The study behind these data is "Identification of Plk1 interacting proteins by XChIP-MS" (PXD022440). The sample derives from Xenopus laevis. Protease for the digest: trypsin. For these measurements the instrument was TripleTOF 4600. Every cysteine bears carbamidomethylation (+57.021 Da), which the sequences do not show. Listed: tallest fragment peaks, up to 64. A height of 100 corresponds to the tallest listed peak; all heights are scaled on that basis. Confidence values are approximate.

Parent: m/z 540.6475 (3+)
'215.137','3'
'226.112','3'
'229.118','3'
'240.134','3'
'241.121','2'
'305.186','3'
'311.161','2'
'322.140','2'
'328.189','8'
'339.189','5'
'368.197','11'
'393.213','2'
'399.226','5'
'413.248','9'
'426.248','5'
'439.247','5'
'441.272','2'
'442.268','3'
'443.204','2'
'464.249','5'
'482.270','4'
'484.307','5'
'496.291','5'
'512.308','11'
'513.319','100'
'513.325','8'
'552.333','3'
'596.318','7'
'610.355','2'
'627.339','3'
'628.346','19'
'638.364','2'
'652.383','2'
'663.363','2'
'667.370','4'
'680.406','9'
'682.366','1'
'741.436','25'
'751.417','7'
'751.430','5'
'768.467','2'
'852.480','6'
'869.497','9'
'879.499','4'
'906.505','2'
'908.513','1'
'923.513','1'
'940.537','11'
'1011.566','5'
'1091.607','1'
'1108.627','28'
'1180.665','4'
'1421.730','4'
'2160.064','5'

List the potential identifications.
VVEIAPAAQLDPQLR (prob. 99%)

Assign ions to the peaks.
513.319: y4; 628.346: y5 +D; 741.436: y6 +L; 869.497: y7 +Q; 940.537: y8 +A; 1011.566: y9 +A; 1108.627: y10 +P; 328.189: b3 +VVE; 441.272: b4 +I; 512.308: b5 +A; 680.406: b7 +PA; 751.430: b8 +A; 879.499: b9 +Q; 496.291: y4-NH3; 852.480: y7-NH3; 426.248: y7-H2O^2+; 923.513: y8-NH3; 1091.607: y10-NH3; 638.364: y12-NH3^2+; 229.118: internal-VE; 240.134: internal-APA; 368.197: internal-PAAQ

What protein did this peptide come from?
Pyruvate carboxylase (LOC108715122, A0A1L8GCZ4), residues 274 to 288.

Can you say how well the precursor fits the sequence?
The theoretical value, m/z 540.6420, yields a relative error of +10.1 ppm.

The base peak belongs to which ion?
The signal at m/z 513.319 corresponds to y4, namely the last 4 residues (PQLR), charge 1+.

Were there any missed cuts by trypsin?
Missed sites: 0.